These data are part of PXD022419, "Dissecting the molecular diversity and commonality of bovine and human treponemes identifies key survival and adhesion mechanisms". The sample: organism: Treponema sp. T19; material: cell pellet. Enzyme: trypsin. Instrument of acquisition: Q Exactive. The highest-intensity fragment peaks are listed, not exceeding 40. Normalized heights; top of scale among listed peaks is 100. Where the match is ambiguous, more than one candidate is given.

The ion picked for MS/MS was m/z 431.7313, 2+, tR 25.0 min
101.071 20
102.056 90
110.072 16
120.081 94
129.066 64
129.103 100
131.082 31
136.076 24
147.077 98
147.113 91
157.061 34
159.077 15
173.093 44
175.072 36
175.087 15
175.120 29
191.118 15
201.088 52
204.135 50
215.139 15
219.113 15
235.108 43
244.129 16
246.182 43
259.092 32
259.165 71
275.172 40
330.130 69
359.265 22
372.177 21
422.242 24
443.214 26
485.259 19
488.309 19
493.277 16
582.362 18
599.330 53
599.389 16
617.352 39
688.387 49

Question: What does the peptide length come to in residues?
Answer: It has 8 residues.

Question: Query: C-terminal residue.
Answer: It is lysine (K).

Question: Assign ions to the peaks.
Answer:
147.113 → y1
246.182 → y2
359.265 → y3
488.309 → y4
617.352 → y5
688.387 → y6
175.072 → b2
129.103 → y1-H2O
157.061 → b2-H2O
147.077 → a2
330.130 → internal AEE
372.177 → internal EEL
443.214 → internal AEEL
102.056 → immonium E

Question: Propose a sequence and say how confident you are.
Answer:
1. SSAEELVK, 99%

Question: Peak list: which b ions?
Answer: b2.

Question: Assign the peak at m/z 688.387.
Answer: You are looking at y6 at m/z 688.387, which corresponds to the last 6 residues (AEELVK), charge 1+.